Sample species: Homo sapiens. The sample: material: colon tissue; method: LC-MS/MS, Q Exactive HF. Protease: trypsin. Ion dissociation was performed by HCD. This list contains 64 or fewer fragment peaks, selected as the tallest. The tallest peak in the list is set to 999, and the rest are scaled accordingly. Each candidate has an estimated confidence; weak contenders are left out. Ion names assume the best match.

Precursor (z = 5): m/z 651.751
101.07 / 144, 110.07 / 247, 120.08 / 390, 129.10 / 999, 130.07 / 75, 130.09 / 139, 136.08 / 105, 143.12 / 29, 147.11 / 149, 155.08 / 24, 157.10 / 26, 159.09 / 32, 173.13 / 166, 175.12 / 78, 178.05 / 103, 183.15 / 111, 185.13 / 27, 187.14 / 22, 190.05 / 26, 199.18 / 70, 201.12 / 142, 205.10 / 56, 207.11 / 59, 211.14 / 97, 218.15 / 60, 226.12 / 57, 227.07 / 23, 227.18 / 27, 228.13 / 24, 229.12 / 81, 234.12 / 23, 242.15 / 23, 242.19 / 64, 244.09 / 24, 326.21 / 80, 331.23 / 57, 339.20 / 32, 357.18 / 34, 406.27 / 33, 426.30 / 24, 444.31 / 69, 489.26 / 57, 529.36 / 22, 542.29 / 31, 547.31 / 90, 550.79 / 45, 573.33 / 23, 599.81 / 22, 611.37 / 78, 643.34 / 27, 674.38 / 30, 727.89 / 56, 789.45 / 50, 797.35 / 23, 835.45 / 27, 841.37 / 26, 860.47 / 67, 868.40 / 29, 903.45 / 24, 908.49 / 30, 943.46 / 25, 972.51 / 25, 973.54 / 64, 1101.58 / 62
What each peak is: imm Q at 101.07; imm H at 110.07; imm F at 120.08; y1-18 at 129.10; y1-17 at 130.09; y1 at 147.11; y2-17 at 201.12; y2 at 218.15; b2 at 242.19; y3 at 331.23; internal PLQ at 339.20; internal EVQ at 357.18; y5 at 547.31; b9(2+) at 550.79; y13(2+) at 727.89; y7 at 789.45; y8 at 860.47; y16(2+) at 908.49
Shortlist:
- LKEVQMHSFPLQFTLHC[Carbamidomethyl]ALLANKTDLAK picked at isotope +1 - probable, 90%
Mods: carbamidomethylation on C17
Theoretical neutral mass: 3252.7151 Da
Intensity explained: 56%
Cleavages seen: 10 of 27
Neutral mass: 3253.719 Da (M+1 peak)